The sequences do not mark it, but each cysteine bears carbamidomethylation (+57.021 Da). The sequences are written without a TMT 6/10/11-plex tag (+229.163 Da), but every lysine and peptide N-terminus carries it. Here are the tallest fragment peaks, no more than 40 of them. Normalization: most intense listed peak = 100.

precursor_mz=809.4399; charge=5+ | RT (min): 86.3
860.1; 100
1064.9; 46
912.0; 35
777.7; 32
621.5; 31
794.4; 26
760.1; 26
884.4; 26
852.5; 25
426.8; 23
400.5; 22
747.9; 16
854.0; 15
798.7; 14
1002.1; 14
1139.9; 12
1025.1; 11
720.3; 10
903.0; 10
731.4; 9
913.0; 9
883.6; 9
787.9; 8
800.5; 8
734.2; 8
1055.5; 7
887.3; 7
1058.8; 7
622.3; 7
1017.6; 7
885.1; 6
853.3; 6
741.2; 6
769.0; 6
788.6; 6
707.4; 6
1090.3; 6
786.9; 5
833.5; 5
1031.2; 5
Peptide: NPEGADAKPTPETPADAVKPSIESTPQQVPQR
Confidence in the match: 99%
Precursor error: +1.3 ppm; Explained intensity: 53%; Backbone bonds with an ion: 9 of 31; Protein: Outer membrane protein (PAPYR_5865, A0ABQ8UGU1); Residues: 14188-14219; Protein's organism: Paratrimastix pyriformis; Order not shown by the fragments: N1-A7, P9-T10, T13-A15, D16-K19, P20-E23, S24-T25, P26-R32
Fragment assignments:
m/z 860.1: b19+++
m/z 1064.9: b25+++
m/z 621.5: b8++
m/z 760.1: y19+++ or b11-H2O++
m/z 884.4: b7
m/z 852.5: y7
m/z 426.8: y7++
m/z 1002.1: b23+++
m/z 1139.9: y28+++ or b27+++
m/z 720.3: b10++
m/z 1055.5: y17++
m/z 853.3: y7 13C
m/z 769.0: b11++
m/z 833.5: b12++

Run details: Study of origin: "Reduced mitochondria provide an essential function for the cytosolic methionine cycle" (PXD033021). Organism: Paratrimastix pyriformis. The sample: material: cells; tmt channels: differential centrifugation subcellular fractions (LOPIT). The proteins underwent trypsin digestion. Instrument used: Orbitrap Fusion. Fragmentation used: CID. The fragment scans are low resolution (about ±0.5 m/z).